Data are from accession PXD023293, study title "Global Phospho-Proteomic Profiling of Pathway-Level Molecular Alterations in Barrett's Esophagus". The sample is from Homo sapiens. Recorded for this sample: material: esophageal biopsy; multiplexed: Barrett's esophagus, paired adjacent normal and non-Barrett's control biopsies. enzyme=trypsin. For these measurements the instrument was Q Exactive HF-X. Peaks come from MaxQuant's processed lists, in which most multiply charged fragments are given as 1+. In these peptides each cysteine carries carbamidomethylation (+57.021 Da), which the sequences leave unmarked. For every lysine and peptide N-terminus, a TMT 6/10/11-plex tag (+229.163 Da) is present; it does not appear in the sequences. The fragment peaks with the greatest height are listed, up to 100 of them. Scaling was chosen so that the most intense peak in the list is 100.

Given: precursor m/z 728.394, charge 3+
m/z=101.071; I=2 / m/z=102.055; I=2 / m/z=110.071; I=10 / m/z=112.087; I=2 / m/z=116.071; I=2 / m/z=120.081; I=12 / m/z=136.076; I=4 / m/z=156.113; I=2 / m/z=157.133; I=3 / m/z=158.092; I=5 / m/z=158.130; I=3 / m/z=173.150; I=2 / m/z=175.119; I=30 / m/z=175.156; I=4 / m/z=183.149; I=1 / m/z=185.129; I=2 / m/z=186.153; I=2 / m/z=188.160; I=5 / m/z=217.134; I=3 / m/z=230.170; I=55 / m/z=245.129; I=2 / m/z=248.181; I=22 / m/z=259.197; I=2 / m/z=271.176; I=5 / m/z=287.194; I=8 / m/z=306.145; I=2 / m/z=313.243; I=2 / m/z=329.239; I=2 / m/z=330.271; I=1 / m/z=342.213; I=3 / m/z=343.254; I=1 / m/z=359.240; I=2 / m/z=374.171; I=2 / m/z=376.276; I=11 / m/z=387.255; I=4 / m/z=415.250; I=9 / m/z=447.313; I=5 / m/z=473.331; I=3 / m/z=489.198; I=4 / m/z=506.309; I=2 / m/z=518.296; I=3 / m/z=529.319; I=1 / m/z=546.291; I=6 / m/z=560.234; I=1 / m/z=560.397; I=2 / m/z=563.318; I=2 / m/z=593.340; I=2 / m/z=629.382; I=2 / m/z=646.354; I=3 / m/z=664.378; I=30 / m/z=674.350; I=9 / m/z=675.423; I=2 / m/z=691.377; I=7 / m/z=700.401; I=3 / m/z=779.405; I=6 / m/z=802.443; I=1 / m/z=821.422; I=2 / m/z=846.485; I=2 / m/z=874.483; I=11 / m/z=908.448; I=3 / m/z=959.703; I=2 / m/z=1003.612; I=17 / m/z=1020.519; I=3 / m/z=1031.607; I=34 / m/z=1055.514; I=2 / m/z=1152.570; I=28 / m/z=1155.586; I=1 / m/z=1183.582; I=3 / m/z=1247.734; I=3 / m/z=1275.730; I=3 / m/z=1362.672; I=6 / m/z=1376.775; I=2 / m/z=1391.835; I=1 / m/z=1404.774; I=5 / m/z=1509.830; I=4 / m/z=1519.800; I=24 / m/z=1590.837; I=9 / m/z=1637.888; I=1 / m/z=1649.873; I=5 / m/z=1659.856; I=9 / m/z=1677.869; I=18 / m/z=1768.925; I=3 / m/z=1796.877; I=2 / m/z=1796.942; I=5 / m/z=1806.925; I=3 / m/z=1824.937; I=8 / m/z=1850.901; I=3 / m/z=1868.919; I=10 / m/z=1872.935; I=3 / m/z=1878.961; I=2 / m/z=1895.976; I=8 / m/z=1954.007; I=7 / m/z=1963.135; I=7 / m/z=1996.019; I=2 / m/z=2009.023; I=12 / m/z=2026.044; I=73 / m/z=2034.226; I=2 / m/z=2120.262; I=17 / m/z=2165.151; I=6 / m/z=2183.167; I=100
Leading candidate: GQMQKPFEDASFALR
Match probability: 99%
Matched intensity: 64%
Cleavages seen: 14 of 14
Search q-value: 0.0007
Source protein: Peptidyl-prolyl cis-trans isomerase NIMA-interacting 1 (PIN1, Q13526)
Position in protein: 128-142
Neutral mass: 2182.160 Da
Peak labels:
mz,ion
175.119,y1
359.240,y3
506.309,y4
593.340,y5
664.378,y6
779.405,y7
908.448,y8
1055.514,y9
1152.570,y10
1509.830,y11
1637.888,y12
1768.925,y13
287.194,b1
415.250,b2
546.291,b3
674.350,b4
1031.607,b5
1275.730,b7
1404.774,b8
1519.800,b9
1590.837,b10
1677.869,b11
1824.937,b12
1895.976,b13
158.092,y1-NH3
271.176,y2-NH3
342.213,y3-NH3
1659.856,b11-H2O
1806.925,b12-H2O
1878.961,b13-NH3
259.197,a1
387.255,a2
518.296,a3
646.354,a4
1003.612,a5
1247.734,a7
1376.775,a8
1649.873,a11
1796.942,a12
2183.167,precursor
306.145,internal-ASF
374.171,internal-PFE
489.198,internal-PFED
560.234,internal-PFEDA
101.071,Q immonium
102.055,E immonium
112.087,R-NH3 immonium
120.081,F immonium
230.170,cleaved tag